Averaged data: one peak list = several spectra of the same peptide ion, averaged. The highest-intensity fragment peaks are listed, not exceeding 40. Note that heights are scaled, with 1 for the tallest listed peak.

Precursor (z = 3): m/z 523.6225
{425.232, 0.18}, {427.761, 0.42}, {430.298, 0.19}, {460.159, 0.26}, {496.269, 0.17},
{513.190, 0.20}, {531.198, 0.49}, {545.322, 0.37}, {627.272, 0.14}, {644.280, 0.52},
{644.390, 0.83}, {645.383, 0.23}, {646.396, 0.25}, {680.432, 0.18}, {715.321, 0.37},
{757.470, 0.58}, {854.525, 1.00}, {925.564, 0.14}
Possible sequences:
#1 DSQEALAPLVDVALK: almost certain
Modified residues: none; Share of listed intensity explained: 89%; Bond coverage: 8 of 14; From protein: Phosphoglucomutase, cytoplasmic 2 (P93805); Residues: 552-566; Organism: Zea mays; Residues whose order the peaks leave open: D1-E4, V12-K15
What each peak is: 425.232: internal PLVD; 427.761: y8²⁺; 430.298: y4; 460.159: b4; 513.190: b5-H2O; 531.198: b5; 545.322: y5; 644.280: b6; 644.390: y6; 645.383: y6 isotope; 715.321: b7; 757.470: y7; 854.525: y8; 925.564: y9

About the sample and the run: The sample was prepared from Zea mays. Fragmentation | CID.